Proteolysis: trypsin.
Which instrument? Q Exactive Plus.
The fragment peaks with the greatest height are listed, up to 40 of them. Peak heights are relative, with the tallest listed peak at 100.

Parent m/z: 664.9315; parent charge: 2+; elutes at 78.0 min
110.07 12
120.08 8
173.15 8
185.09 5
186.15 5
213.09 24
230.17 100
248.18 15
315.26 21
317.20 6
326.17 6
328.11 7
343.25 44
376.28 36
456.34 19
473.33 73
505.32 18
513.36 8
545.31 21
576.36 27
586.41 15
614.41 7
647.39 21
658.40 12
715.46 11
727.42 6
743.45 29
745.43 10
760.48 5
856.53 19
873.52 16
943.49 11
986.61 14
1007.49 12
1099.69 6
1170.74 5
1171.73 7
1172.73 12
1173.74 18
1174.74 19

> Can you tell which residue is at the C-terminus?
The residue is lysine (K).

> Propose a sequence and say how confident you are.
[TMT6plex]-LLGTELPK[TMT6plex]
Match confidence: secure, 99%

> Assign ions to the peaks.
230.17: tag ion, 315.26: a1, 343.25: b1, 376.28: y1, 456.34: b2, 473.33: y2, 513.36: b3, 586.41: y3, 614.41: b4, 715.46: y4, 743.45: b5, 856.53: b6, 873.52: y6, 986.61: y7

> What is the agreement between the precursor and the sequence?
The expected m/z is 664.9313, making the error +0.3 ppm.

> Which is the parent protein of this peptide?
Complement C1s subcomponent (C1S, A0A8I3PUL5), residues 420 to 427 (other genes whose proteins hold it: 1).

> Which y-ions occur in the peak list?
y1, y2, y3, y4, y6 and y7.